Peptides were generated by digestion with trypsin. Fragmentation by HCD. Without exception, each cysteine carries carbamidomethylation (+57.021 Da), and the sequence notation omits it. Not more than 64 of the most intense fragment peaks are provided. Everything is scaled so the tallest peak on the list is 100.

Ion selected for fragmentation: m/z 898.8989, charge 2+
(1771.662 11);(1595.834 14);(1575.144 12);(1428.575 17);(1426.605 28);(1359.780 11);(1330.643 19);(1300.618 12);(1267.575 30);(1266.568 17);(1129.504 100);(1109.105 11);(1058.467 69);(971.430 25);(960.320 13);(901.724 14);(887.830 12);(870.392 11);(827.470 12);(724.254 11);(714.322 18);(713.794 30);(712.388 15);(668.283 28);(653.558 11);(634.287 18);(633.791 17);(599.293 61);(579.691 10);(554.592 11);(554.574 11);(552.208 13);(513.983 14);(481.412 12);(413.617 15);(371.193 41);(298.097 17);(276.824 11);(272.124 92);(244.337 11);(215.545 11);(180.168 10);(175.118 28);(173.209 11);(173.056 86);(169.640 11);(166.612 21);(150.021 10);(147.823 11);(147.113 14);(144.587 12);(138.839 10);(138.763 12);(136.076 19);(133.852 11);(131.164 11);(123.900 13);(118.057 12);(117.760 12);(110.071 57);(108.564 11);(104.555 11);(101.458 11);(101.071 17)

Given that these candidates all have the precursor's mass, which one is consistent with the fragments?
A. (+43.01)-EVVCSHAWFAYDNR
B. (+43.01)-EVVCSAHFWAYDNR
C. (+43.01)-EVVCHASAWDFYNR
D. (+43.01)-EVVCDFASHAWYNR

Answer: C
For the b and y ions, the match counts are 9 for A, 9 for B, 14 for C and 8 for D.

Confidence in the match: 99%
Peak labels: y1+ = 175.12, y4+ = 599.29, y5+ = 714.32, y7+ = 971.43, y8+ = 1058.47, y9+ = 1129.50, y10+ = 1266.57, y10++ = 633.79, y11+ = 1426.61, y11++ = 713.79, b1+ = 173.06, b2+ = 272.12, b3+ = 371.19, b5+ = 668.28, internal-CH = 298.10, immonium H = 110.07, immonium Y = 136.08, y10++ isotope = 634.29